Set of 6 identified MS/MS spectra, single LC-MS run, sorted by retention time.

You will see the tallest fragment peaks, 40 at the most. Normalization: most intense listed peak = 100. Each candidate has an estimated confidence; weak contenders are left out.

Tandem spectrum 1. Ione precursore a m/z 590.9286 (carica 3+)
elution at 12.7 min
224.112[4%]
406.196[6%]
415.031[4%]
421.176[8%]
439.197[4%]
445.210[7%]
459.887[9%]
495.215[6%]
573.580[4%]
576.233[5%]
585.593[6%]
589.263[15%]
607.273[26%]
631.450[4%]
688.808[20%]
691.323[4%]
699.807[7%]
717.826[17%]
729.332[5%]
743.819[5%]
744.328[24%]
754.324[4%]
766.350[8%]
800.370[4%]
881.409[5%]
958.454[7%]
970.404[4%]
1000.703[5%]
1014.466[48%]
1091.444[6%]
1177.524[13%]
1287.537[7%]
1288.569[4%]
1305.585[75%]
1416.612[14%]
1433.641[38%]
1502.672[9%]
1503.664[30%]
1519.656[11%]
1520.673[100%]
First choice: SYSGAGAYGNVHSNSGSR 90%
Fragment annotation: {"y4": 406.196, "b7-H2O": 576.233, "y11++": 589.263, "y6": 607.273, "y14++": 688.808, "y7": 744.328, "y10": 1014.466, "y11": 1177.524, "y13-NH3": 1288.569, "y13": 1305.585, "y15-NH3": 1416.612, "y15": 1433.641, "y16-H2O": 1502.672, "y16-NH3": 1503.664, "y16": 1520.673}

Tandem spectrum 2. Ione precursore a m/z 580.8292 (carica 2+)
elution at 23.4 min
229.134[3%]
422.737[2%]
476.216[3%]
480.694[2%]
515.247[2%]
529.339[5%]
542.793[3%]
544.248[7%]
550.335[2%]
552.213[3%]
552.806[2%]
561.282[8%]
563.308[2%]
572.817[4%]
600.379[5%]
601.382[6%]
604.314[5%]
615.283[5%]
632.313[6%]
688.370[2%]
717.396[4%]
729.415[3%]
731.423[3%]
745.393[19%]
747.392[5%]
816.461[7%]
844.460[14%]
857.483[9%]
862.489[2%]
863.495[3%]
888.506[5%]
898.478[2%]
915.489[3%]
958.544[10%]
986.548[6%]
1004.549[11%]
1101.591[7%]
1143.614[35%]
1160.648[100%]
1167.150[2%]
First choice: RFQEAIVAAR 99%
Fragment annotation: {"y2-NH3": 229.134, "b7++": 422.737, "y5": 529.339, "b4-NH3": 544.248, "b4": 561.282, "y6": 600.379, "a5": 604.314, "b5-NH3": 615.283, "b5": 632.313, "a6": 717.396, "y7": 729.415, "b6": 745.393, "b7": 844.460, "y8": 857.483, "b8-NH3": 898.478, "b8": 915.489, "a9": 958.544, "b9": 986.548, "y9": 1004.549, "precursor": 1160.648}

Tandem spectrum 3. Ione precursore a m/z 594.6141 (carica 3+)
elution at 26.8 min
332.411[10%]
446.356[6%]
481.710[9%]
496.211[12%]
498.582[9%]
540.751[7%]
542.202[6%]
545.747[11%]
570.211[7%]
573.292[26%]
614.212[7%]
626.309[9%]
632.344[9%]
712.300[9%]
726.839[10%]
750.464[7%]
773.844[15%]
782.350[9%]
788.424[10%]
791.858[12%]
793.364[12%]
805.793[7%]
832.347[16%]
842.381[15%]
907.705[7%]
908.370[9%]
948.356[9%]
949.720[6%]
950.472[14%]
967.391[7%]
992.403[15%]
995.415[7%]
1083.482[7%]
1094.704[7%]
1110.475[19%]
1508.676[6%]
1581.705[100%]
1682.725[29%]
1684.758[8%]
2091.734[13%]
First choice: VTEDSHYYLTPSQNK 90%
Fragment annotation: {"b9-H2O++": 545.747, "y5": 573.292, "y12++": 726.839, "y13-H2O++": 782.350, "b7": 832.347, "b8": 995.415, "y13": 1581.705}

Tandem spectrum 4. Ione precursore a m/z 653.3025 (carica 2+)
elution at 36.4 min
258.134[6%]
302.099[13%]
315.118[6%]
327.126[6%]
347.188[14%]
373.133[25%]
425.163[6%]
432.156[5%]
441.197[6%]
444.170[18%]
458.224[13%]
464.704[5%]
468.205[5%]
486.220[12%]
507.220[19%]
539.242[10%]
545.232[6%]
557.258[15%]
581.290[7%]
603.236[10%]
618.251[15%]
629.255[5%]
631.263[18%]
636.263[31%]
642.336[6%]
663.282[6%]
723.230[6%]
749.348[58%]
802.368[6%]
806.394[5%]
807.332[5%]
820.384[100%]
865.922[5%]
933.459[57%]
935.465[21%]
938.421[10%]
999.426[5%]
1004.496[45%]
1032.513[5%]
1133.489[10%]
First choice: GDEALALEC[Carbamidomethyl]AEK 99%
Fragment annotation: {"b3": 302.099, "y3": 347.188, "b4": 373.133, "a5": 458.224, "b5-H2O": 468.205, "b5": 486.220, "y4": 507.220, "b6-H2O": 539.242, "b6": 557.258, "y5-H2O": 618.251, "y5": 636.263, "y6": 749.348, "y7-H2O": 802.368, "y7": 820.384, "y8": 933.459, "y9": 1004.496}

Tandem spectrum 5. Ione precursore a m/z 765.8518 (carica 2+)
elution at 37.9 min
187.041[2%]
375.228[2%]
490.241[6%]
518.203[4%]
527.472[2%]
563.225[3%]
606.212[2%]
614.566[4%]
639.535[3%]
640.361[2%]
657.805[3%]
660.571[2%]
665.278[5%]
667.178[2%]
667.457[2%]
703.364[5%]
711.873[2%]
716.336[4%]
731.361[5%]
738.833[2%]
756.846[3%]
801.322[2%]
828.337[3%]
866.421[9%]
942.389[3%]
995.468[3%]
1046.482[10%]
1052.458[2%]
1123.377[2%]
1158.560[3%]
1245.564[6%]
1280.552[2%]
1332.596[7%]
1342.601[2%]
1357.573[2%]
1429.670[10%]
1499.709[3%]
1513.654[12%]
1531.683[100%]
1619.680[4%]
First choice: TPSSYEYNVDVTR 99%
Fragment annotation: {"y3": 375.228, "y11-H2O++": 657.805, "b6": 665.278, "y6": 703.364, "precursor-H2O++": 756.846, "b7": 828.337, "y7": 866.421, "b8": 942.389, "y8": 995.468, "y9": 1158.560, "y10": 1245.564, "y11": 1332.596, "y12": 1429.670}

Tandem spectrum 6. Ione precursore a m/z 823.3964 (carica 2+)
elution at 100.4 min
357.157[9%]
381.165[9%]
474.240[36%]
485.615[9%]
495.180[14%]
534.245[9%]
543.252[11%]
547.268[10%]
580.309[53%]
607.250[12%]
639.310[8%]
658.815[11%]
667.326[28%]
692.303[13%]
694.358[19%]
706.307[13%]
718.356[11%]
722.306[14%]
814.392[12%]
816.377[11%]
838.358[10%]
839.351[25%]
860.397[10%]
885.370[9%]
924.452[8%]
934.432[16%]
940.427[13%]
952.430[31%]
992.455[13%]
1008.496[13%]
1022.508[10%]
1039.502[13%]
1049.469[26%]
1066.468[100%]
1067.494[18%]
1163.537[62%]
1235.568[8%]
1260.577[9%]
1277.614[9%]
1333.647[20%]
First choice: NM[Oxidation]LVSYDINPLGFF 90%
Fragment annotation: {"b3-H2O": 357.157, "b4": 474.240, "b5-H2O": 543.252, "y5": 580.309, "y6": 694.358, "precursor-H2O++": 814.392, "b7": 839.351, "b8-H2O": 934.432, "b8": 952.430, "b9-NH3": 1049.469, "b9": 1066.468, "b10": 1163.537, "b12": 1333.647}

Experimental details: The protease here was trypsin. Tandem mass spectra were obtained on timsTOF Pro.